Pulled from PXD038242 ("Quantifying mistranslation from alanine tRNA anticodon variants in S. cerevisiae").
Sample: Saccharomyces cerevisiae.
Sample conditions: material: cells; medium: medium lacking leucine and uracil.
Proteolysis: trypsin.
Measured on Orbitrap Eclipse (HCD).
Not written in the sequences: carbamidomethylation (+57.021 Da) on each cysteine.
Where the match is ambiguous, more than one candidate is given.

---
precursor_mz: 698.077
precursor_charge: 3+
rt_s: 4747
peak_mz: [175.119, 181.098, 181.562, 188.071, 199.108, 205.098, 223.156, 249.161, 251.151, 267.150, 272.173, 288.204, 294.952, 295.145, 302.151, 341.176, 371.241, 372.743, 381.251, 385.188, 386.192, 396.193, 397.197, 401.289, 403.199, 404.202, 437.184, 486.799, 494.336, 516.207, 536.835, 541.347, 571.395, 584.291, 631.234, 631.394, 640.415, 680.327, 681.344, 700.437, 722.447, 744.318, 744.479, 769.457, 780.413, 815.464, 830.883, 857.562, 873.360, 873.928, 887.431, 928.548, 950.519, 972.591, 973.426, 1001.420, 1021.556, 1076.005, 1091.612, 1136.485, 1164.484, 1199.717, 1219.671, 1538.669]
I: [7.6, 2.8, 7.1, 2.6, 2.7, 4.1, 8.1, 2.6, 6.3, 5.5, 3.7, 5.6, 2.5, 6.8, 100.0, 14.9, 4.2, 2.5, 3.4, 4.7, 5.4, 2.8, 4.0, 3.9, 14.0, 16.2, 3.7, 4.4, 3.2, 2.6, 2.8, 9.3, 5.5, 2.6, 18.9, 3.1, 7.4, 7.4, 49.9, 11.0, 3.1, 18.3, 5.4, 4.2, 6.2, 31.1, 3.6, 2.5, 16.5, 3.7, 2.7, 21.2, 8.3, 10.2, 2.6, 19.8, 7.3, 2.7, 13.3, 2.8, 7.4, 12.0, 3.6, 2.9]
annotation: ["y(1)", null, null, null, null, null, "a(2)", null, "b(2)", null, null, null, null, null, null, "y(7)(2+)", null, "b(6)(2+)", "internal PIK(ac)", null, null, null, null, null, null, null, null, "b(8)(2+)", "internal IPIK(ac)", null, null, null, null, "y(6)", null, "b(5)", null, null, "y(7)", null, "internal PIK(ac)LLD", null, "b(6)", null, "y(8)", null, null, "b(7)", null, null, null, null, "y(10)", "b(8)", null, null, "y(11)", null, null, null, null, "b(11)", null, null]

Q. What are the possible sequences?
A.
#1 HIPIK(ac)LLDVAGLVPGAHSGR (confidence 99%)

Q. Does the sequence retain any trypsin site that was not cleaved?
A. No, none.